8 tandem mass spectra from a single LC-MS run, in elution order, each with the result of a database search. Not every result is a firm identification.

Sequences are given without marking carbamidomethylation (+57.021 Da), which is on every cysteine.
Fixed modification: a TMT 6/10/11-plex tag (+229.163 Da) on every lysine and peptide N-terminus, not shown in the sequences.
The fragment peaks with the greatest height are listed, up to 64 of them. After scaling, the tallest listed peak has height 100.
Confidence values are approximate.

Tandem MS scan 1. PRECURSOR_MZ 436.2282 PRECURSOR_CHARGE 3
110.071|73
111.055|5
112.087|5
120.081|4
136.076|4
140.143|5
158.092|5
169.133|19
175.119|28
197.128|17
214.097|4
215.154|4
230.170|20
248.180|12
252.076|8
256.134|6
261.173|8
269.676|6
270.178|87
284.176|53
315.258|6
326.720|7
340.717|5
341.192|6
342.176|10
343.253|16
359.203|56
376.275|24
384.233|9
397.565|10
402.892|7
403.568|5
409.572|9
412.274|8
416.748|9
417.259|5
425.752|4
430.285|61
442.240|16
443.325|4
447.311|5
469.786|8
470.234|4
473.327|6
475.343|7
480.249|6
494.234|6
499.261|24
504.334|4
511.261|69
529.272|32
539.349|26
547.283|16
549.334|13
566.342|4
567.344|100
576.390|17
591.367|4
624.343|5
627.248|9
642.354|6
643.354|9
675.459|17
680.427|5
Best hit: LSHIST(ph)PSR (prob. 98%)
Precursor mass error: -1.3 ppm
Order not shown by the fragments: P7-S8
Labelled peaks: 175.119 [y1]; 359.203 [y3]; 627.248 [y5]; 343.253 [b1]; 430.285 [b2]; 567.344 [b3]; 284.176 [b3(2+)]; 680.427 [b4]; 340.717 [b4(2+)]; 384.233 [b5(2+)]; 158.092 [y1-NH3]; 341.192 [y3-H2O]; 342.176 [y3-NH3]; 442.240 [y4-H3PO4]; 529.272 [y5-H3PO4]; 642.354 [y6-H3PO4]; 412.274 [b2-H2O]; 549.334 [b3-H2O]; 425.752 [b6-H3PO4(2+)]; 315.258 [a1]; 539.349 [a3]; 403.568 [precursor-H3PO4(3+)]; 110.071 [imm. H]; 112.087 [imm. R-NH3]; 230.170 [tag ion]

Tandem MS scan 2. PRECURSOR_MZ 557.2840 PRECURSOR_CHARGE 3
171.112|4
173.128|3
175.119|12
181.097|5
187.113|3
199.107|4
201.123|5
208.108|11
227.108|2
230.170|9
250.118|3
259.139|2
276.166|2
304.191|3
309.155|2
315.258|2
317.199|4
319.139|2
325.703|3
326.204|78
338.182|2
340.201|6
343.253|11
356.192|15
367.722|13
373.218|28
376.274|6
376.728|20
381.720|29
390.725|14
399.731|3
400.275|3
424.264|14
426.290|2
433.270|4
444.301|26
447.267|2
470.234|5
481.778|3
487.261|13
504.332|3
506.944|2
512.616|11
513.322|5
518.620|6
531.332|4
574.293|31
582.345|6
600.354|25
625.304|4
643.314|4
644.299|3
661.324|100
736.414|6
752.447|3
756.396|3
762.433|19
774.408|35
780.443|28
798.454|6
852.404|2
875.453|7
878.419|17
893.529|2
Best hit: LTSS(ph)PTLSSNPTR (prob. 95%)
Precursor mass error: +0.9 ppm
Order not shown by the fragments: S4-P5
Labelled peaks: 175.119 [y1]; 276.166 [y2]; 373.218 [y3]; 187.113 [y3(2+)]; 487.261 [y4]; 574.293 [y5]; 661.324 [y6]; 774.408 [y7]; 875.453 [y8]; 343.253 [b1]; 444.301 [b2]; 531.332 [b3]; 259.139 [y2-NH3]; 356.192 [y3-NH3]; 470.234 [y4-NH3]; 643.314 [y6-H2O]; 644.299 [y6-NH3]; 756.396 [y7-H2O]; 426.290 [b2-H2O]; 513.322 [b3-H2O]; 600.354 [b4-H3PO4]; 798.454 [b6-H3PO4]; 878.419 [b6-H2O]; 315.258 [a1]; 171.112 [int(PT-CO)]; 173.128 [int(LS-CO)]; 181.097 [int(PT-H2O)]; 199.107 [int(PT)]; 201.123 [int(LS)]; 230.170 [tag ion]

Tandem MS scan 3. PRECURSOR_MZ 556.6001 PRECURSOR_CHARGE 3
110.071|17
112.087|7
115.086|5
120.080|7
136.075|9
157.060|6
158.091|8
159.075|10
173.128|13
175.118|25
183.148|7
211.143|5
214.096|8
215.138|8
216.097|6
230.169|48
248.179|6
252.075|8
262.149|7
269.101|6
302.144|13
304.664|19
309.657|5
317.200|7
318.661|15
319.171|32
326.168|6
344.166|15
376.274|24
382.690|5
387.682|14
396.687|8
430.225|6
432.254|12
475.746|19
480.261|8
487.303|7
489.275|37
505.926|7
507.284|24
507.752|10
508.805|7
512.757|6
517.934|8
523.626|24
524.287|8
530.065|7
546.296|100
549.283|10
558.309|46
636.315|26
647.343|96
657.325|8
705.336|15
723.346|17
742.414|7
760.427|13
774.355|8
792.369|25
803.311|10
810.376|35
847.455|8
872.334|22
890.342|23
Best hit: SYS(ph)SSSLTGGIGSR (prob. 85%); else SYSS(ph)SSLTGGIGSR (prob. 15%)
Precursor mass error: +1.1 ppm
Order not shown by the fragments: S3-S5
Labelled peaks (first sequence): 175.118 [y1]; 262.149 [y2]; 319.171 [y3]; 432.254 [y4]; 489.275 [y5]; 546.296 [y6]; 647.343 [y7]; 760.427 [y8]; 847.455 [y9]; 317.200 [b1]; 480.261 [b2]; 158.091 [y1-NH3]; 302.144 [y3-NH3]; 742.414 [y8-H2O]; 549.283 [b3-H3PO4]; 636.315 [b4-H3PO4]; 723.346 [b5-H3PO4]; 803.311 [b5-H2O]; 810.376 [b6-H3PO4]; 890.342 [b6-H2O]; 159.075 [int(TG)]; 215.138 [int(LT)]; 216.097 [int(TGG)]; 112.087 [imm. R-NH3]; 136.075 [imm. Y]; 230.169 [tag ion]

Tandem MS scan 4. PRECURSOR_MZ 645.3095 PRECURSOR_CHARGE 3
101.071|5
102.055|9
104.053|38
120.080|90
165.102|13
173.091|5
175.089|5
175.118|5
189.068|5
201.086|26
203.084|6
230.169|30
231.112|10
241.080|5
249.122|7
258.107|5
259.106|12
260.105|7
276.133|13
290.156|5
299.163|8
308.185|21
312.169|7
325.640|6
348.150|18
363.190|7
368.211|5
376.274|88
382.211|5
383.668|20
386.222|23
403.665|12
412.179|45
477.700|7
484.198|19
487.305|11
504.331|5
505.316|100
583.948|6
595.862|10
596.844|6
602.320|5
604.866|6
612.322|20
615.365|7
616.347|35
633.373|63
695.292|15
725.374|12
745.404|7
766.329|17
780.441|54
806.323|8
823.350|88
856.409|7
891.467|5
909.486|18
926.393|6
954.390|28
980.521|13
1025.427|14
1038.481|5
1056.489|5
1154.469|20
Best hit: SS(ph)PNAGMAEFQEK (prob. 60%); else S(ph)SPNAGMAEFQEK (prob. 40%)
Labelled peaks (first sequence): 376.274 [y1]; 505.316 [y2]; 633.373 [y3]; 780.441 [y4]; 909.486 [y5]; 980.521 [y6]; 484.198 [b2]; 695.292 [b4]; 766.329 [b5]; 823.350 [b6]; 954.390 [b7]; 1025.427 [b8]; 1154.469 [b9]; 487.305 [y2-H2O]; 615.365 [y3-H2O]; 616.347 [y3-NH3]; 308.185 [y3-H2O(2+)]; 382.211 [y4-NH3(2+)]; 891.467 [y5-H2O]; 386.222 [b2-H3PO4]; 725.374 [b6-H3PO4]; 806.323 [b6-NH3]; 856.409 [b7-H3PO4]; 1056.489 [b9-H3PO4]; 926.393 [a7]; 173.091 [int(AE-CO)]; 175.089 [int(MA-CO)]; 189.068 [int(GM)]; 201.086 [int(AE)]; 203.084 [int(MA)]; 258.107 [int(QE)]; 260.105 [int(AGM)]; 276.133 [int(FQ)]; 101.071 [imm. Q]; 102.055 [imm. E]; 104.053 [imm. M]; 120.080 [imm. F]; 230.169 [tag ion]

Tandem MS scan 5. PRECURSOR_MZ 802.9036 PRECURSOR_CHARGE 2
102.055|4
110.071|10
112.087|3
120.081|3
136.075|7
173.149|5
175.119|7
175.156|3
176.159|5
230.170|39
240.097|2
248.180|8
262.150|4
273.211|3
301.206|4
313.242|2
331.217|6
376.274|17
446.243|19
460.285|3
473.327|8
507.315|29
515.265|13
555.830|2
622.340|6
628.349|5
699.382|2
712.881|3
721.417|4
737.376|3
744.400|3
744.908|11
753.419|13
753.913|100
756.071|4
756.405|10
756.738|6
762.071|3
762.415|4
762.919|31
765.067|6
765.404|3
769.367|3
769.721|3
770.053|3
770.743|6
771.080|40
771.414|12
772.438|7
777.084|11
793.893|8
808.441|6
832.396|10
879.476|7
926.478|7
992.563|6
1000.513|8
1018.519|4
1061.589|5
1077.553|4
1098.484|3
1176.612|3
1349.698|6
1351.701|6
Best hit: TDS(ph)LASVDMK (prob. 99%)
Precursor mass error: -0.5 ppm
Order not shown by the fragments: S6-V7
Labelled peaks: 376.274 [y1]; 507.315 [y2]; 622.340 [y3]; 808.441 [y5]; 879.476 [y6]; 992.563 [y7]; 331.217 [b1]; 446.243 [b2]; 1098.484 [b8]; 1061.589 [y8-H3PO4]; 1176.612 [y9-H3PO4]; 515.265 [b3-H3PO4]; 628.349 [b4-H3PO4]; 699.382 [b5-H3PO4]; 1000.513 [b8-H3PO4]; 753.913 [precursor-H3PO4(2+)]; 793.893 [precursor-H2O(2+)]; 230.170 [tag ion]

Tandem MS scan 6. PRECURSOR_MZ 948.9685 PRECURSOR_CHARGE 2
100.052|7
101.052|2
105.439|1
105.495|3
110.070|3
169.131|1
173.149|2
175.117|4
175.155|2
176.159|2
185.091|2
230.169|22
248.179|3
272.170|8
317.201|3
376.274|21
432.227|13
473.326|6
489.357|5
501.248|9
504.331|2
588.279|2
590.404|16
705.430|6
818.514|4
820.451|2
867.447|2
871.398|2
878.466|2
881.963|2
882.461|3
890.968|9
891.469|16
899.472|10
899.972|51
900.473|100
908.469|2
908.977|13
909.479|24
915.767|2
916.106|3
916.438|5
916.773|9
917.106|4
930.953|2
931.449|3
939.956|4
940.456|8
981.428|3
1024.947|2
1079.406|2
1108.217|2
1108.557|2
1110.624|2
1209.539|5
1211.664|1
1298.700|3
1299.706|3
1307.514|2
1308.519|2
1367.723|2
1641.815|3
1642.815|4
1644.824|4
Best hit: SDS(ph)STYEIDTIK (prob. 95%)
Precursor mass error: +2.8 ppm
Order not shown by the fragments: Y6-E7
Labelled peaks: 376.274 [y1]; 489.357 [y2]; 590.404 [y3]; 705.430 [y4]; 818.514 [y5]; 1110.624 [y7]; 1211.664 [y8]; 1298.700 [y9]; 317.201 [b1]; 432.227 [b2]; 1079.406 [b7]; 1307.514 [b9]; 1367.723 [y10-H3PO4]; 501.248 [b3-H3PO4]; 588.279 [b4-H3PO4]; 981.428 [b7-H3PO4]; 1209.539 [b9-H3PO4]; 899.972 [precursor-H3PO4(2+)]; 939.956 [precursor-H2O(2+)]; 230.169 [tag ion]; 900.473 [precursor-H3PO4(2+)+i]; 1299.706 [y9+i]; 1308.519 [b9+i]

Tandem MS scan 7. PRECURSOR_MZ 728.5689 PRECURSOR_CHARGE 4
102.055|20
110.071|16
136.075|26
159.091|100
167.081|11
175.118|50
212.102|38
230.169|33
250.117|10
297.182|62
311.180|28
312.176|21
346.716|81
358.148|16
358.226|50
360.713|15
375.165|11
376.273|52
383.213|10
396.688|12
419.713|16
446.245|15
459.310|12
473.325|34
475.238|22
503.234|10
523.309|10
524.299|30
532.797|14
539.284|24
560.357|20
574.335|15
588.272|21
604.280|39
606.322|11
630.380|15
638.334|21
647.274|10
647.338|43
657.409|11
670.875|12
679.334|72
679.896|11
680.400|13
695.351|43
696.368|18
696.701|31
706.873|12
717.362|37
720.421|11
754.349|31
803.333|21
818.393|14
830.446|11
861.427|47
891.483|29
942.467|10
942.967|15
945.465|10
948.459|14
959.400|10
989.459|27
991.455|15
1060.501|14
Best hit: QPS(ph)PVGNWMPNYGQSPS(ph)PNTAHR (prob. 98%)
Precursor mass error: -1.6 ppm
Order not shown by the fragments: P2-V5, G6-N7, W8-M9, P10-S15, P16-S17, P18-T20
Labelled peaks: 175.118 [y1]; 312.176 [y2]; 383.213 [y3]; 695.351 [y6]; 959.400 [y8]; 803.333 [y14(2+)]; 358.226 [b1]; 818.393 [b5]; 989.459 [b7]; 861.427 [y8-H3PO4]; 948.459 [y9-H3PO4]; 754.349 [y14-H3PO4(2+)]; 524.299 [b3-H3PO4]; 720.421 [b5-H3PO4]; 891.483 [b7-H3PO4]; 358.148 [int(GNW)]; 375.165 [int(PNY)]; 647.274 [int(PNYGQS)]; 110.071 [imm. H]; 136.075 [imm. Y]; 159.091 [imm. W]; 230.169 [tag ion]

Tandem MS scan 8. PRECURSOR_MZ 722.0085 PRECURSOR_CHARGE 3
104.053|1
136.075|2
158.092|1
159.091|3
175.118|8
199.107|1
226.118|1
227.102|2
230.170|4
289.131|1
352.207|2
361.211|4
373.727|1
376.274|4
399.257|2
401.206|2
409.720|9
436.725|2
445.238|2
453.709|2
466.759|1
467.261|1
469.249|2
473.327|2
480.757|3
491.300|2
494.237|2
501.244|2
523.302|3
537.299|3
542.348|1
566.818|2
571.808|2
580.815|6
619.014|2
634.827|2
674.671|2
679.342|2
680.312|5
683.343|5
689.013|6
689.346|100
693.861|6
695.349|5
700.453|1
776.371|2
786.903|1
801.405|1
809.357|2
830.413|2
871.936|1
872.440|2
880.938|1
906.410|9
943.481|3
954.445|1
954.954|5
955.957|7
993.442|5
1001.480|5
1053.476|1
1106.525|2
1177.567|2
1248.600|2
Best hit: T(ph)FSRDAALSPEWSTMR (prob. 65%); else TFS(ph)RDAALSPEWSTMR (prob. 35%)
Labelled peaks (first sequence): 175.118 [y1]; 494.237 [y4]; 680.312 [y5]; 809.357 [y6]; 906.410 [y7]; 453.709 [y7(2+)]; 993.442 [y8]; 1106.525 [y9]; 1177.567 [y10]; 1248.600 [y11]; 158.092 [y1-NH3]; 289.131 [y2-NH3]; 352.207 [b4-H3PO4(2+)]; 409.720 [b5-H3PO4(2+)]; 445.238 [b6-H3PO4(2+)]; 480.757 [b7-H3PO4(2+)]; 537.299 [b8-H3PO4(2+)]; 580.815 [b9-H3PO4(2+)]; 693.861 [b11-H3PO4(2+)]; 786.903 [b12-H3PO4(2+)]; 830.413 [b13-H3PO4(2+)]; 880.938 [b14-H3PO4(2+)]; 689.346 [precursor-H3PO4(3+)]; 199.107 [int(PE-CO)]; 227.102 [int(PE)]; 104.053 [imm. M]; 159.091 [imm. W]; 230.170 [tag ion]

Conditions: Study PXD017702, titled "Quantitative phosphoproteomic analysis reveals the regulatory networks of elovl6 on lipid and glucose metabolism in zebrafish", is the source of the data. The sample under study is from Danio rerio. The study asks how loss of the fatty acid elongase elovl6 rewires lipid and glucose metabolism in zebrafish liver. Livers of wild-type and elovl6 knockout fish (three fish pooled per sample, three samples per genotype) were analysed by transcriptomics, TMT proteomics and TMT phosphoproteomics. These runs are high-pH fractions of one TMT-labelled, phosphopeptide-enriched pool holding both genotypes. Sample conditions: material: liver; extract: IMAC phosphopeptide enrichment; tmt mix: wild type and elovl6 knockout livers. Digest: trypsin. Instrument = Q Exactive Plus; fragmentation = HCD.